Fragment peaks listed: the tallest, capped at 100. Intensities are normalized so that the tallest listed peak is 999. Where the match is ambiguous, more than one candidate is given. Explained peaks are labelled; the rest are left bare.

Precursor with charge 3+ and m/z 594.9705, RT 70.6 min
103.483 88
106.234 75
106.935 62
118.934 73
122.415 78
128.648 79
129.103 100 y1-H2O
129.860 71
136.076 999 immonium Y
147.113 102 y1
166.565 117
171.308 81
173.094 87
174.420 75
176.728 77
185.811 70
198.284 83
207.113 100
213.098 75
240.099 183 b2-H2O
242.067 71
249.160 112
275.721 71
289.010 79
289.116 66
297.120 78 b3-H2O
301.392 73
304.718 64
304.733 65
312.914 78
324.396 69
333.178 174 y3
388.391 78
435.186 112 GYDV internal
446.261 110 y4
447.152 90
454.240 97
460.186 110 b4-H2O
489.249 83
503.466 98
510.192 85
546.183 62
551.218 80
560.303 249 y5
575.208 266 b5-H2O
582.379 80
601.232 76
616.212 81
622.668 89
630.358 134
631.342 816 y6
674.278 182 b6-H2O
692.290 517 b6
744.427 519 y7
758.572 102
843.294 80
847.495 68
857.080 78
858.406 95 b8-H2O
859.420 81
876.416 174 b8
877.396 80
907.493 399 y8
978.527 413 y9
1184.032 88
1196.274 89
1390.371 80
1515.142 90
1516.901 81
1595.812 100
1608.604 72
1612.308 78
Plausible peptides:
- EQGYDVIAYLANIGQ[+0.9840]K, 0.99
Modifications: deamidation on Q15; Formula: C80H123N19O27; Error: +3.4 ppm; Matched intensity: 56%; Cleavages seen: 9 of 15; From protein: Argininosuccinate synthase (ASS1, P00966); Protein positions: 26-41; Measured neutral mass: 1781.890 Da; Order not shown by the fragments: E1-V6, G14-Q15

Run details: Origin (species): Homo sapiens. Protein cleavage by trypsin. Tandem mass spectra were obtained by HCD.